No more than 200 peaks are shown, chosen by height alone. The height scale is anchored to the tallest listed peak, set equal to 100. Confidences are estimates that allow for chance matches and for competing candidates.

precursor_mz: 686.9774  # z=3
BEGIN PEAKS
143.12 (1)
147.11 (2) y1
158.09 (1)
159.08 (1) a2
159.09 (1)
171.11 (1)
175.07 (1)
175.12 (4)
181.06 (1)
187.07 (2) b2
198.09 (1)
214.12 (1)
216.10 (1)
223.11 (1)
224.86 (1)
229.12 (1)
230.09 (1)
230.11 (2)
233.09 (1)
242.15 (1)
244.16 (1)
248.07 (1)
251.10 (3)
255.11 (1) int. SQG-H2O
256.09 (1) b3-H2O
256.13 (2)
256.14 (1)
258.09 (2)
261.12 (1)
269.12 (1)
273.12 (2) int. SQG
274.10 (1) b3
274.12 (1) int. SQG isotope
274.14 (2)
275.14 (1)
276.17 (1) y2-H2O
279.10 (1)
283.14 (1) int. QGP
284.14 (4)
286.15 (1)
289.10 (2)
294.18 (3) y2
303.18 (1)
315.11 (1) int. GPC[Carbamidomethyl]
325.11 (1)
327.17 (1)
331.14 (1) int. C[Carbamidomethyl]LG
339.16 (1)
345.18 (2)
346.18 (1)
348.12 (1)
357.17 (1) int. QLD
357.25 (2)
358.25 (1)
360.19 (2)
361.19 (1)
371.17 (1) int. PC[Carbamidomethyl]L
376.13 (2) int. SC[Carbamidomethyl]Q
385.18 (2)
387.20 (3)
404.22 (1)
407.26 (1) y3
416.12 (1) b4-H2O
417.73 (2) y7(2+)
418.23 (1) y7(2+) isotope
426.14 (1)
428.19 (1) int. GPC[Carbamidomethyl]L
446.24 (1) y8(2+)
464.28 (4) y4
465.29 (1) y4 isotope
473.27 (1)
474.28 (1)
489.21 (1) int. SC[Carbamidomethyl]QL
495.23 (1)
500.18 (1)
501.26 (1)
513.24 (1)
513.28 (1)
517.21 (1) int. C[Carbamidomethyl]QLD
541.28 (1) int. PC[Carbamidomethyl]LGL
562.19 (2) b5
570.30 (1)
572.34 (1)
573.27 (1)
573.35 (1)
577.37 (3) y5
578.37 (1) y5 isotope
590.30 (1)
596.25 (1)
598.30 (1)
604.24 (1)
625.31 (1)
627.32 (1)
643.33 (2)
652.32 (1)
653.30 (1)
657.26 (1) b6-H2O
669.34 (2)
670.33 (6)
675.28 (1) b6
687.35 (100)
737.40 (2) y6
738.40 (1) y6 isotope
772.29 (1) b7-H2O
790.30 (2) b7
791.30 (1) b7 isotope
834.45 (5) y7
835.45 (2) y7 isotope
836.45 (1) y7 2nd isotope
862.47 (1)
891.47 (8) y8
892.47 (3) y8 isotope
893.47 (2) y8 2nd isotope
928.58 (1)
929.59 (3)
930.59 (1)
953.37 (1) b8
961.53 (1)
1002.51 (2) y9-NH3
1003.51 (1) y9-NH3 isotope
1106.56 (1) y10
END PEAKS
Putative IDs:
1. ADSC[Carbamidomethyl]QLDYSQGPC[Carbamidomethyl]LGLFK [0.99]
PTMs: carbamidomethylation on C4 and carbamidomethylation on C13; Formula: C88H135N23O30S2; Calculated mass: 2057.9187 Da; Share of listed intensity explained: 28%; Cleavages seen: 14 of 17; Neutral mass: 2057.910 Da
Probable second peptide in the scan: SSVAVPYVIVPLK (2+), giving b2 175.07, b3 274.14, b4 345.18, y3 357.25, y8 928.58

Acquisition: The material is from Bos taurus. The study asks how infection with the parasite Theileria annulata changes the protein cargo of extracellular vesicles released by host cells. EV were isolated from a bovine lymphosarcoma cell line (BL20) and the same line infected in vitro with T. annulata (TBL20), with six biological replicates each, and compared by label-free proteomics. Enzyme used for proteolysis: trypsin. The measurements were made on Q Exactive.